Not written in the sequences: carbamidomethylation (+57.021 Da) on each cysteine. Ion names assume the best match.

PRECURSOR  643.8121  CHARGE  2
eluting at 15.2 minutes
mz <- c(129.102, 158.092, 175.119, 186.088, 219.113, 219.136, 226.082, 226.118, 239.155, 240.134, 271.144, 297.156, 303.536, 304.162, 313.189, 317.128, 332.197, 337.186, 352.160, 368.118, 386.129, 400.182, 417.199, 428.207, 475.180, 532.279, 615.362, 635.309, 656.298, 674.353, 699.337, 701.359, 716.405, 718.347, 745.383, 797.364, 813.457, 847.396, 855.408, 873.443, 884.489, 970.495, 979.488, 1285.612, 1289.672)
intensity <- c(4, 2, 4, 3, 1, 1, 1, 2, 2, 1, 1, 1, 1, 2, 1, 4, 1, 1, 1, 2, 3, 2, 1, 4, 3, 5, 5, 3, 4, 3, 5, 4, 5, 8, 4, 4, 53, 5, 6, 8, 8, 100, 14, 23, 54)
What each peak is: y1 175.119; y2 304.162; y4 532.279; y6 674.353; y7 745.383; y9 873.443; y10 970.495; b2 186.088; b3 317.128; a2 158.092; precursor-NH3^2+ 635.309; int. PGA 226.118; int. PGAA 297.156; int. AAAV 313.189
Suggested sequence: NAMPGAAAAVEER [0.99]
PTMs: none | Chemical formula: C52H87N17O19S | Theoretical neutral mass: 1285.6085 Da | Precursor mass error: +0.9 ppm | Backbone bonds with an ion: 8 of 12 | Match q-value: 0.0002 | Source protein: cGMP-dependent protein kinase (CPKG1, Q695H0) | Location: 681-693 | Order not shown by the fragments: N1-A2, G5-A6, V10-E11

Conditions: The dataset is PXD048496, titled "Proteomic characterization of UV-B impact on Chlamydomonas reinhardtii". Organism(s): Chlamydomonas reinhardtii. Sample conditions: material: cells, membrane-enriched pellet; treatment: UV-B; time: 16 h; medium: High Salt Medium. Digestion was done with trypsin. Mass spectrometer used: Q Exactive HF.